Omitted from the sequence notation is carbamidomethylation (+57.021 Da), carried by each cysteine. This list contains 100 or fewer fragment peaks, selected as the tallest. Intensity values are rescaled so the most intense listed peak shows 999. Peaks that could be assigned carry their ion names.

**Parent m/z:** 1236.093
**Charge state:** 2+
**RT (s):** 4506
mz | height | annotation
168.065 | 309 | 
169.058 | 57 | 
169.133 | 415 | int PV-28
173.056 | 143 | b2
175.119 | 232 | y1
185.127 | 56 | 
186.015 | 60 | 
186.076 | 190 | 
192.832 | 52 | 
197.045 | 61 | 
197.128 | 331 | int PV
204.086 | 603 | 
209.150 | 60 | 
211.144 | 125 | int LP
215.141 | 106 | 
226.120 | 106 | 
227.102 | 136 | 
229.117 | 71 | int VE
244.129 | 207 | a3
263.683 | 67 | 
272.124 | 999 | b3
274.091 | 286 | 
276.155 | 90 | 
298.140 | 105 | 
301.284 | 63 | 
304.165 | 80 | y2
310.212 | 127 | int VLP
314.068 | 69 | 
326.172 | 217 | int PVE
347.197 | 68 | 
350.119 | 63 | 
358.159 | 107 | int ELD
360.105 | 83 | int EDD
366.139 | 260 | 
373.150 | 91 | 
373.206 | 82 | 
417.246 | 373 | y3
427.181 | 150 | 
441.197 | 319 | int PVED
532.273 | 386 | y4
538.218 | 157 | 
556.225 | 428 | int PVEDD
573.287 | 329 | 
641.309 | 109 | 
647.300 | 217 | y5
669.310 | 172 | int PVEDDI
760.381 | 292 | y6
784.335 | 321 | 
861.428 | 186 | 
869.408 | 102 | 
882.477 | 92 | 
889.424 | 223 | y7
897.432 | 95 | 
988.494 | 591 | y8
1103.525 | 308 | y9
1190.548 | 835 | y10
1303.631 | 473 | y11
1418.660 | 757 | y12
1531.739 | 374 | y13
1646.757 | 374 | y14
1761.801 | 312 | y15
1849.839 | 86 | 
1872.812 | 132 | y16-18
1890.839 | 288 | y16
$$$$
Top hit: DGVLPVEDDIDLSDVELDDLER
Confidence: 0.99
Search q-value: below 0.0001 | Source protein: Protein disulfide-isomerase A6 (PDIA6, A0A6J2FDX9) | Order not shown by the fragments: D1-G2, L4-V6

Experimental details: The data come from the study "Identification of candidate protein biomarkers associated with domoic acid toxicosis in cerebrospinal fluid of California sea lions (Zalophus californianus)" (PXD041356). Organism: Zalophus californianus. Sample details: material: cerebrospinal fluid; setting: stranded animals in rehabilitation, collected post-mortem. Enzymatic digestion was performed using trypsin. Instrument of acquisition: Orbitrap Fusion Lumos.